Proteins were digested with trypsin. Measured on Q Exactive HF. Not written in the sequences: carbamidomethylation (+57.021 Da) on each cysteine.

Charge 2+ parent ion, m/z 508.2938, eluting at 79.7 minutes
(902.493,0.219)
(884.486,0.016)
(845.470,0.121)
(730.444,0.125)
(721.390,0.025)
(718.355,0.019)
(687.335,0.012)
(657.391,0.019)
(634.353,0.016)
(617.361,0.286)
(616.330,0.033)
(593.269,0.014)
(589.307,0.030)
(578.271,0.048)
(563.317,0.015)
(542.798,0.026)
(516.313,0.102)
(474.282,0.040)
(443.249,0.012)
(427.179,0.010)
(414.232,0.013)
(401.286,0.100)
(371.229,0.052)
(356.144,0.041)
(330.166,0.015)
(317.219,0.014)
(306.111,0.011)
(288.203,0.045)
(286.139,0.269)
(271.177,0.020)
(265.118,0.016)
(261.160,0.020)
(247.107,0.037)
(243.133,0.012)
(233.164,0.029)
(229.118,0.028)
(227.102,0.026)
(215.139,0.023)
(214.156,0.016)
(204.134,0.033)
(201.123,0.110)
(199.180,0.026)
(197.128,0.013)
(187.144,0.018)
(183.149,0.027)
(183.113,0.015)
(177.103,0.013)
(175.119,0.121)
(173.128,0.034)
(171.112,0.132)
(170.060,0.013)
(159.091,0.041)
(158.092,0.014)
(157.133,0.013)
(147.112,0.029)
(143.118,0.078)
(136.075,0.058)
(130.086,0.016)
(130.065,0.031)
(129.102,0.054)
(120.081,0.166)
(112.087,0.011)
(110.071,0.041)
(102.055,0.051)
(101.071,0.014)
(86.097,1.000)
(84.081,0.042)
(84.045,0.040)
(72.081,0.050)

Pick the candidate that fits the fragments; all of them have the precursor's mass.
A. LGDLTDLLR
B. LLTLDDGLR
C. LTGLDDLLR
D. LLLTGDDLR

Answer: A (LGDLTDLLR). Number of matched b and y ions: 10 for A, 3 for B, 6 for C and 3 for D.

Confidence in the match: 0.99
Peak assignments: 175.119 -> y1 | 288.203 -> y2 | 401.286 -> y3 | 516.313 -> y4 | 617.361 -> y5 | 730.444 -> y6 | 845.470 -> y7 | 902.493 -> y8 | 171.112 -> b2 | 286.139 -> b3 | 158.092 -> y1-NH3 | 271.177 -> y2-NH3 | 414.232 -> y7-H2O(2+) | 884.486 -> y8-H2O | 143.118 -> a2 | 187.144 -> internal LT-CO | 197.128 -> internal LT-H2O | 201.123 -> internal DL-CO | 215.139 -> internal LT | 229.118 -> internal DL | 330.166 -> internal DLT | 443.249 -> internal LTDL | 86.097 -> immonium L/I | 112.087 -> immonium R-NH3